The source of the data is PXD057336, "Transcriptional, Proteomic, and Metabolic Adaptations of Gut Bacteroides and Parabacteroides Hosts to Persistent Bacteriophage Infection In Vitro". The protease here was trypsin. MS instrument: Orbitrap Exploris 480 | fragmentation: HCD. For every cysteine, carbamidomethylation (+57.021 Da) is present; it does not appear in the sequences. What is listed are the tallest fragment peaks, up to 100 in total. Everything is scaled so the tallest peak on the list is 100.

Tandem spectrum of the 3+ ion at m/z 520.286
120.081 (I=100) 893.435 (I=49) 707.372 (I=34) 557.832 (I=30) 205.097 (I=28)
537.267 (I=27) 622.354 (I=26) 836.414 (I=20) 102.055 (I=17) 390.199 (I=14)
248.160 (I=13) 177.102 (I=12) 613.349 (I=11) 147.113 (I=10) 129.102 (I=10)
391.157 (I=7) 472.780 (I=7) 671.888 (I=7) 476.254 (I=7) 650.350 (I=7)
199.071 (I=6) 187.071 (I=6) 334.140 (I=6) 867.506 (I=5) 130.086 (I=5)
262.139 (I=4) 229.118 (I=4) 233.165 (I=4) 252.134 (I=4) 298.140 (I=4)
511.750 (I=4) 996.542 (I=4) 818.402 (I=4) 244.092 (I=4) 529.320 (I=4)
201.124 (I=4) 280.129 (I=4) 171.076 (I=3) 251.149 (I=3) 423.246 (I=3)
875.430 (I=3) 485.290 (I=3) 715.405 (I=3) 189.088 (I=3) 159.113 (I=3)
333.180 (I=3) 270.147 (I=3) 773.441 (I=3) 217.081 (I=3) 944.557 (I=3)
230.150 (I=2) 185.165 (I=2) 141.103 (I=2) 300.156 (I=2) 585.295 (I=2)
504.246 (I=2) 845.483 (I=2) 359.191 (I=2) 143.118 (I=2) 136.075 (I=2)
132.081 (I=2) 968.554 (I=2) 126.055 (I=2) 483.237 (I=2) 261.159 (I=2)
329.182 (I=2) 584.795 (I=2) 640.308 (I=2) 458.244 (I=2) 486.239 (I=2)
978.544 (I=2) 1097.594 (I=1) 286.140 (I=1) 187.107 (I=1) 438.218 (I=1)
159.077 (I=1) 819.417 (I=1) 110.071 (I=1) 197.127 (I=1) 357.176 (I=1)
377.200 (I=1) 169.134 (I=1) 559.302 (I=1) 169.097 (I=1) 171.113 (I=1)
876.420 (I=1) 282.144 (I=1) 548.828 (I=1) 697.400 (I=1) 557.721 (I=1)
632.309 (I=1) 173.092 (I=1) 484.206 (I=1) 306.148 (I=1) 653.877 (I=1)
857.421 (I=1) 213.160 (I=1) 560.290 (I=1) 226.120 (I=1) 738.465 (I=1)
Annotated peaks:
147.113	y1 +K
248.160	y2 +T
377.200	y3 +E
845.483	y7
423.246	y7++
944.557	y8 +V
472.780	y8++
529.320	y9++ +L
557.832	y10++ +G
622.354	y11++ +E
671.888	y12++ +V
715.405	y13++ +S
217.081	b2 +ES
129.102	y1-H2O
130.086	y1-NH3
230.150	y2-H2O
359.191	y3-H2O
548.828	y10-H2O++
613.349	y11-H2O++
199.071	b2-H2O
298.140	b3-H2O
484.206	b5-H2O
102.055	a1
189.088	a2
282.144	EGL-H2O internal
286.140	VEG internal
300.156	EGL internal
Putative IDs:
#1 ESVEGLVNRVVETK 99%
Mods: none
Chemical formula: C66H115N19O24
Matched intensity: 29%
Neutral mass: 1557.836 Da
Order not fixed by the main ion series: N8-V11
Likely interfering peptide: FGEGIFGADK (2+, m/z 520.76): b2 205.097, y2 262.139, b3 334.140, y4 390.199, b5 504.246, y5 537.267, y6 650.350, y7 707.372, y8 836.414, y9 893.435